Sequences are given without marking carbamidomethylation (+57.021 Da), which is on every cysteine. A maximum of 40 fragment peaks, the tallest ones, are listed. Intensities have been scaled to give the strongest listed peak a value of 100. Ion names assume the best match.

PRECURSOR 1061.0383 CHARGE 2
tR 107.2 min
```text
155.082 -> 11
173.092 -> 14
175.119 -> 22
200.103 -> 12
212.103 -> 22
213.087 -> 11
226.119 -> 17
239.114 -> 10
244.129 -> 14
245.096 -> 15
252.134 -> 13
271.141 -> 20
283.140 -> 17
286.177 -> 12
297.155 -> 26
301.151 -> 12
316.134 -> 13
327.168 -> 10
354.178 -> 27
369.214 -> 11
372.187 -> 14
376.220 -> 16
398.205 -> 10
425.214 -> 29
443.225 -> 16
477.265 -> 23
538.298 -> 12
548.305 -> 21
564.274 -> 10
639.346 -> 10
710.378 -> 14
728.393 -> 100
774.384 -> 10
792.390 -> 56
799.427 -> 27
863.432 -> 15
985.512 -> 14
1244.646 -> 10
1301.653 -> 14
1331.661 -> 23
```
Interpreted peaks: y4 at 376.220, y5 at 477.265, y6 at 548.305, y8 at 792.390, y9 at 863.432, b3 at 271.141, b4 at 372.187, b5 at 443.225, y8-64 at 728.393, y8-18 at 774.384, y9-64 at 799.427, y10-64 at 985.512, y14-64 at 1301.653, b4-18 at 354.178, b5-18 at 425.214, b6-18 at 538.298, b7-18 at 639.346, int. VGS-18 at 226.119, int. VGS at 244.129, int. AQT-18 at 283.140, int. TAL at 286.177, int. AQT at 301.151, int. APM[Oxidation] at 316.134
Peptide: AAQTALTVGSTAWAPM[Oxidation]ATGTAK
ID confidence: 90%
Formula: C91H149N25O31S
Mass error: +2.3 ppm
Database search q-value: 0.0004
Residues whose order the peaks leave open: A1-Q3, L6-W13, P15-M16, G19-K22

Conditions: The sample was obtained from Chlamydomonas reinhardtii. Sample conditions: strain: M32; genotype: wild type; material: isolated cilia. The sample was digested using trypsin. Fragmentation was carried out by HCD, with Q Exactive HF as the instrument.